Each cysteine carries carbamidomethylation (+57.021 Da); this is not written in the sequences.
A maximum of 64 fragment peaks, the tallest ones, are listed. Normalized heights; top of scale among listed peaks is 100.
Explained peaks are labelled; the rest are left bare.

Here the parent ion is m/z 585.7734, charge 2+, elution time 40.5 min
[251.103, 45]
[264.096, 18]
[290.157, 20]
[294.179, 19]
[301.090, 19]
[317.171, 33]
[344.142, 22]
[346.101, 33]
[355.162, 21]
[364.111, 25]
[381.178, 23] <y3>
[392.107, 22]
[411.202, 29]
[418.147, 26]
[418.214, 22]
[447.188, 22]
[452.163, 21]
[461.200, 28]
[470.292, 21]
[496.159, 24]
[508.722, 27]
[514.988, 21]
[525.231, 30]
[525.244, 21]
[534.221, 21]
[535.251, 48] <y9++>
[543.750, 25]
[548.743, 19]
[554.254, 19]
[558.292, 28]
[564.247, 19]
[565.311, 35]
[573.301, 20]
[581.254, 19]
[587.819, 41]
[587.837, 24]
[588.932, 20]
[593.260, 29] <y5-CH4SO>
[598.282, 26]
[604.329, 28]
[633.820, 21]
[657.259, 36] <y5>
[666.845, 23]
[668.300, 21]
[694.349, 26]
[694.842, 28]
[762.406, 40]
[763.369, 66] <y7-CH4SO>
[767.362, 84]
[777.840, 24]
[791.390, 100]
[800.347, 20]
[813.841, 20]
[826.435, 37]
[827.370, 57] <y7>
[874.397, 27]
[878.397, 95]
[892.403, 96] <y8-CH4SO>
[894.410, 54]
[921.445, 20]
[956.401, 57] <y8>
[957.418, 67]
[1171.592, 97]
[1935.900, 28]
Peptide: TLEGLM(ox)ESM(ox)K
How sure: 0.90
Modified residues: oxidation on M6 and oxidation on M9
Molecular formula: C47H83N11O19S2
Precursor error: +1.2 ppm
Share of listed intensity explained: 19%
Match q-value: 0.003
Source protein: ER membrane protein complex subunit 3 (SPBC1711.03, Q9P787)
Protein positions: 108-117
Organism: Schizosaccharomyces pombe

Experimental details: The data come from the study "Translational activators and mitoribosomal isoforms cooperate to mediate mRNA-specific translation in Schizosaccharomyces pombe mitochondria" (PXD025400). Organism: Schizosaccharomyces pombe 927. Experimental condition: material: mitochondria; extract: anti-cMyc immunoprecipitate. Enzyme used for proteolysis: trypsin. These spectra were measured on timsTOF Pro.